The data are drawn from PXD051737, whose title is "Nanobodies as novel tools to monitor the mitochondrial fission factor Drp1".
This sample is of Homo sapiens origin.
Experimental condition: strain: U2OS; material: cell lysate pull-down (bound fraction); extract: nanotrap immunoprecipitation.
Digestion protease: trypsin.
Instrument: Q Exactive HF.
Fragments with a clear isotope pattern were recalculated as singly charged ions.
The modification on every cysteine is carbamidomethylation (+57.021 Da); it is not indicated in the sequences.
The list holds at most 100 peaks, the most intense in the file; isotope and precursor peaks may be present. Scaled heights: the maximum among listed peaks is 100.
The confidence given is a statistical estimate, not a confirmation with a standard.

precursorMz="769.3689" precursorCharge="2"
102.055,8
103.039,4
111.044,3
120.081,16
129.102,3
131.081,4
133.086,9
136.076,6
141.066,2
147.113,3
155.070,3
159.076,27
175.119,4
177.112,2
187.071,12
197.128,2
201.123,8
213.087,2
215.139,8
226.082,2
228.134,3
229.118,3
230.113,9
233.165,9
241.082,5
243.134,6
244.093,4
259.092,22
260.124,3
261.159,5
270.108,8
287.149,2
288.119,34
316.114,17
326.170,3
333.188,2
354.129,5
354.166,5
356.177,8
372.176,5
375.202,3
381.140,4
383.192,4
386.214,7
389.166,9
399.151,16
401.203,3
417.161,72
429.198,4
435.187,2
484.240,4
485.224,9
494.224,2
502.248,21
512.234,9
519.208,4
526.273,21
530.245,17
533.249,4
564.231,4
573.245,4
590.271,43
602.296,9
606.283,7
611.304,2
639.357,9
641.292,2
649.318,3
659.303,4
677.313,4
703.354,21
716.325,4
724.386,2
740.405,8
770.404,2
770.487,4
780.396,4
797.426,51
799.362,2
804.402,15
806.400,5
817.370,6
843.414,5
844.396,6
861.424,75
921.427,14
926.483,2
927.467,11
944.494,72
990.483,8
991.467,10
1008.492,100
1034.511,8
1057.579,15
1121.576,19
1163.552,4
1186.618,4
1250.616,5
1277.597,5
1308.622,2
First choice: TGEEIFGTIGM[+15.9949]RPN
Assignment confidence: very high
Chemical formula: C65H104N18O23S
Precursor mass error: -0.6 ppm
Share of listed intensity explained: 82%
Species: Homo sapiens
Peptide ends: one end was not made by the enzyme
Order not shown by the fragments: T1-G2, P13-N14
Fragment annotation: 1008.492 y9, 861.424 y8, 417.161 b4, 944.494 y9-CH4SO, 797.426 y8-CH4SO, 590.271 y5, 288.119 b3, 159.076 b2, 259.092 int. EE, 703.354 y6, 526.273 y5-CH4SO, 502.248 a5, 1121.576 y10, 530.245 b5, 316.114 int. GEE, 399.151 b4-H2O, 120.081 immonium F, 1057.579 y10-CH4SO, 804.402 y7, 187.071 int. GE, 991.467 y9-NH3, 233.165 int. IF-CO, 639.357 y6-CH4SO, 512.234 b5-H2O, 230.113 y2, 389.166 a4, 102.055 immonium E, 990.483 y9-H2O, 215.139 int. TI, 740.405 y7-CH4SO, 270.108 b3-H2O, 386.214 y3, 243.134 int. EI, 817.370 b8-H2O, 844.396 y8-NH3, 241.082 int. EE-H2O, 372.176 int. EEI, 261.159 int. IF, 843.414 y8-H2O, 1250.616 y11, 354.166 int. EEI-H2O, 429.198 int. GEEI, 573.245 y5-NH3, 659.303 b6-H2O, 677.313 b6, 716.325 b7-H2O, 131.081 a2, 1186.618 y11-CH4SO, 533.249 y4, 260.124 a3, 649.318 a6, 213.087 y2-NH3, 1308.622 b12, 197.128 int. TI-H2O, 141.066 b2-H2O